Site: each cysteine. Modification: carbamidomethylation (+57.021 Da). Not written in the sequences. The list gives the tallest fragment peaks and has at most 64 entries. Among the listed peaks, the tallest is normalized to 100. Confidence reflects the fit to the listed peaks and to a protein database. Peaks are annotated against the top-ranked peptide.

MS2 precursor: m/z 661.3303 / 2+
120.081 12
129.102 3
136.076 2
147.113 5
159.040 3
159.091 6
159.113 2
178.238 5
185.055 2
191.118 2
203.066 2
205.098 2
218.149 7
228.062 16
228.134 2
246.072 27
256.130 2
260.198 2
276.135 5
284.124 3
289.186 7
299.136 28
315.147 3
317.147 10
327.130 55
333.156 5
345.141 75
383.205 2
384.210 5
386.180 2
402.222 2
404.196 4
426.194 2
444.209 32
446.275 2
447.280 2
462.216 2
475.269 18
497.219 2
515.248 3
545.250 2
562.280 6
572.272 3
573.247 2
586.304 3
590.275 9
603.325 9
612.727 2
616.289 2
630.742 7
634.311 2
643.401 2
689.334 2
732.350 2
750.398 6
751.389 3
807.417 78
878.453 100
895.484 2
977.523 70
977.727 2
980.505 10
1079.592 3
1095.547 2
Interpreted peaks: 120.081 -> imm(F) | 129.102 -> y1-H2O+ | 147.113 -> y1+ | 159.040 -> b1+ | 159.091 -> imm(W) | 205.098 -> int. GF | 218.149 -> y2+ | 228.062 -> b2-H2O+ | 228.134 -> int. VAG | 246.072 -> b2+ | 276.135 -> int. FQ | 289.186 -> y3+ | 315.147 -> int. QW | 317.147 -> a3+ | 327.130 -> b3-H2O+ | 333.156 -> int. GFQ | 345.141 -> b3+ | 386.180 -> int. QWA | 404.196 -> int. AGFQ | 426.194 -> b4-H2O+ | 444.209 -> b4+ | 462.216 -> int. FQW | 475.269 -> y4+ | 515.248 -> b5+ | 572.272 -> b6+ | 586.304 -> y5-NH3+ | 603.325 -> y5+ | 750.398 -> y6+ | 807.417 -> y7+ | 878.453 -> y8+ | 977.523 -> y9+
Peptide call: (carb)-DSVVAGFQWAAK
How sure: 0.85
Monoisotopic mass: 1320.6463 Da
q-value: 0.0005
Observed mass: 1320.646 Da
Order not fixed by the main ion series: none

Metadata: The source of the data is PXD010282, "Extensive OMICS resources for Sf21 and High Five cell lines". Organisms in this study: Spodoptera frugiperda and Trichoplusia ni. Sample conditions: strain: High Five; material: cells; extract: tryptic peptides, high pH reversed-phase prefractionated; method: MaxQuant Andromeda peak list, HCD FTMS. The digestion used trypsin. Peaks come from MaxQuant's processed lists, in which most multiply charged fragments are given as 1+.